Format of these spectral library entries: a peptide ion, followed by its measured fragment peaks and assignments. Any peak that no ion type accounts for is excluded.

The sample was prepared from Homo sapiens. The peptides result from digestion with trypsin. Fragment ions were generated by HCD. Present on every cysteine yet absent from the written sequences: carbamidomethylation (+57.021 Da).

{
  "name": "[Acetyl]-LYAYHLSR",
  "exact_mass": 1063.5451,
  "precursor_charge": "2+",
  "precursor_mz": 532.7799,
  "peaks": {"156.101": [53, "b1"], "158.092": [36, "y1-NH3"], "175.118": [255, "y1"], "201.122": [57, "int LS"], "207.112": [181, "int YA-CO"], "235.107": [125, "int YA"], "251.149": [66, "int HL"], "256.650": [235, "y4 2+"], "262.150": [178, "y2"], "301.127": [94, "int YH"], "319.164": [655, "b2"], "338.181": [332, "y5 2+"], "372.165": [66, "int AYH"], "373.699": [228, "y6 2+"], "375.233": [359, "y3"], "390.200": [273, "b3"], "414.214": [41, "int YHL"], "446.719": [34, "y7-NH3 2+"], "455.231": [510, "y7 2+"], "495.266": [52, "y4-NH3"], "501.244": [58, "int YHLS"], "512.292": [760, "y4"], "523.773": [48, "parent-H2O 2+"], "535.227": [34, "int YAYH"], "658.328": [45, "y5-NH3"], "675.354": [953, "y5"], "690.322": [49, "b5"], "746.391": [999, "y6"], "909.454": [549, "y7"]}
}
Estimated confidence: 0.99